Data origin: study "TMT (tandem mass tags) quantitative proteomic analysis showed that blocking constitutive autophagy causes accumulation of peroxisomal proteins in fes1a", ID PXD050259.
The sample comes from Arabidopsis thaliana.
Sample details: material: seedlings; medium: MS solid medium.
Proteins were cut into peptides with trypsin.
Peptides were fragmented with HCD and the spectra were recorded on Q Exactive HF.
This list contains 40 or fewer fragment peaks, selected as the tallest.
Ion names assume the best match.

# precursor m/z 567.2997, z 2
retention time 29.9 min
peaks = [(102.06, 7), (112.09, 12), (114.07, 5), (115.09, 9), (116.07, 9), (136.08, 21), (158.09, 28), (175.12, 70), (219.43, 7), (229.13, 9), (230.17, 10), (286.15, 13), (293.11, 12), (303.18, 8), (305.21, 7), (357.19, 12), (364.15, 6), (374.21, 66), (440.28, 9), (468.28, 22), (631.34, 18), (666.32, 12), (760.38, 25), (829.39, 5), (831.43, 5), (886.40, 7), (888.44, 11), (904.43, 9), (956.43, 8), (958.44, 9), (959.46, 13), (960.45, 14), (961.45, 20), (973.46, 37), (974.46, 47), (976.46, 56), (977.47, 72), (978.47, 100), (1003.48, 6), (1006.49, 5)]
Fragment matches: 102.06: immonium E; 112.09: immonium R-NH3; 136.08: immonium Y; 158.09: y1-NH3; 175.12: y1; 229.13: y2-NH3; 286.15: y3-NH3; 293.11: internal-YE; 303.18: y3; 305.21: cleaved tag; 357.19: y4-NH3; 364.15: internal-YEA; 374.21: y4; 440.28: a1; 468.28: b1; 631.34: b2; 666.32: y6; 760.38: b3; 831.43: b4; 888.44: b5
Proposed sequence: (+304.21)-YYEAGAR
Estimated probability: 99%
Precursor error: +1.0 ppm
Share of listed intensity explained: 46%
Cleavages seen: 6 of 6
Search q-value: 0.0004
Order not fixed by the main ion series: none